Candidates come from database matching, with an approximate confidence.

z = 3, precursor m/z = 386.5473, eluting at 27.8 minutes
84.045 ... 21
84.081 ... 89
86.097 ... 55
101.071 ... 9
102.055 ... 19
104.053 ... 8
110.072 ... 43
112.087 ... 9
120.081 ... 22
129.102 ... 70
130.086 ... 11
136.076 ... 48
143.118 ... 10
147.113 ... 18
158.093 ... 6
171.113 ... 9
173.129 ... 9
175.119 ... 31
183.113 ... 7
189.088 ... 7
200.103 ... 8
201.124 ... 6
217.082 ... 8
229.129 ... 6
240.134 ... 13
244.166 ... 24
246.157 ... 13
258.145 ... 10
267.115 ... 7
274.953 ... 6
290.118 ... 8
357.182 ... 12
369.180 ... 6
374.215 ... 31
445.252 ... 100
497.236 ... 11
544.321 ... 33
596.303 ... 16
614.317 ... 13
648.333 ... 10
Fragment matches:
m/z 445.252: y4
m/z 84.081: imm K-NH3
m/z 544.321: y5
m/z 374.215: y3
m/z 175.119: y1
m/z 84.045: imm E-H2O
m/z 102.055: a1
m/z 596.303: b6-H2O
m/z 240.134: b2-H2O
m/z 246.157: y2
m/z 614.317: b6
m/z 497.236: b5-H2O
m/z 258.145: b2
m/z 101.071: imm Q
m/z 112.087: imm R-NH3
m/z 158.093: y1-NH3
m/z 229.129: y2-NH3
m/z 369.180: b3-H2O
Top candidate: EKEAGVVAQAR
Certainty: almost certain, 99%
Modified residues: none; Monoisotopic mass: 1156.6200 Da; Precursor error: +0.0 ppm; Explained intensity: 52%; Observed mass: 1156.620 Da; Order taken from the database: E1-K2, E3-V6

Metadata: The study's record names Homo sapiens and Mus musculus. For digestion, trypsin was used. For these measurements the instrument was Q Exactive.